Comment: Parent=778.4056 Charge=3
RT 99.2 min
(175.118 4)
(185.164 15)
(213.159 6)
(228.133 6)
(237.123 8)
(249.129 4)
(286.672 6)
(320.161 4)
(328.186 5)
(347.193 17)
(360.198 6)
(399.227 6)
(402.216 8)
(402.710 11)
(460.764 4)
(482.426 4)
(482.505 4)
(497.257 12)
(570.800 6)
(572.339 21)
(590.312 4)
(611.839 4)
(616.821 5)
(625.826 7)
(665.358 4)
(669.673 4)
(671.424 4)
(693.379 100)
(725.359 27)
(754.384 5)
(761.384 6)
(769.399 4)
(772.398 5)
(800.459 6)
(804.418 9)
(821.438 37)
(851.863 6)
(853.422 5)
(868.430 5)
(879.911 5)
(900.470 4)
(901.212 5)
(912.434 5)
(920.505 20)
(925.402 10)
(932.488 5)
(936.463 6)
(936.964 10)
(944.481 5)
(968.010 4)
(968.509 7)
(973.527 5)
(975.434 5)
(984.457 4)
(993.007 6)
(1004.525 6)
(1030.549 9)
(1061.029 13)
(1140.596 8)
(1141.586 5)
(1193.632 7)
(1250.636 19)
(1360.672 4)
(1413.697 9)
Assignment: LVDAAKDIFGYGYVQPVHQGR
Match confidence: 99%
Chemical formula: C107H161N29O30 | Bonds covered: 16 of 20 | Protein: Tryptophanase (ABID13_005285, A0A3E2VBV3) | Organism: Enterocloster citroniae | Observed mass: 2332.195 Da
Interpreted peaks:
(175.118 4) [y1]
(185.164 15) [a2]
(213.159 6) [b2]
(228.133 6) [int(VQ)]
(237.123 8) [none]
(249.129 4) [y4(2+)]
(286.672 6) [none]
(320.161 4) [int(GYV)]
(328.186 5) [b3]
(347.193 17) [y6(2+)]
(360.198 6) [y3]
(399.227 6) [b4]
(402.216 8) [none]
(402.710 11) [y7-17(2+)]
(460.764 4) [y8(2+)]
(482.426 4) [none]
(482.505 4) [none]
(497.257 12) [y4]
(570.800 6) [y10(2+)]
(572.339 21) [none]
(590.312 4) [none]
(611.839 4) [none]
(616.821 5) [b12-18(2+)]
(625.826 7) [b12(2+)]
(665.358 4) [none]
(669.673 4) [none]
(671.424 4) [none]
(693.379 100) [y6]
(725.359 27) [none]
(754.384 5) [y13(2+)]
(761.384 6) [none]
(769.399 4) [none]
(772.398 5) [parent-18(3+)]
(800.459 6) [none]
(804.418 9) [y7-17]
(821.438 37) [y7]
(851.863 6) [none]
(853.422 5) [none]
(868.430 5) [y15(2+)]
(879.911 5) [none]
(900.470 4) [none]
(901.212 5) [none]
(912.434 5) [none]
(920.505 20) [y8]
(925.402 10) [none]
(932.488 5) [y16(2+)]
(936.463 6) [none]
(936.964 10) [none]
(944.481 5) [none]
(968.010 4) [y17(2+)]
(968.509 7) [y17(2+) 13C]
(973.527 5) [b9]
(975.434 5) [none]
(984.457 4) [none]
(993.007 6) [none]
(1004.525 6) [none]
(1030.549 9) [b10]
(1061.029 13) [y19(2+)]
(1140.596 8) [y10]
(1141.586 5) [none]
(1193.632 7) [b11]
(1250.636 19) [b12]
(1360.672 4) [y12]
(1413.697 9) [b13]

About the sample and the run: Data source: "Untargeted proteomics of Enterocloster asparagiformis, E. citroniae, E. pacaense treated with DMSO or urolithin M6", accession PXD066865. The digestion used trypsin. The experiment used Orbitrap Fusion as its mass spectrometer.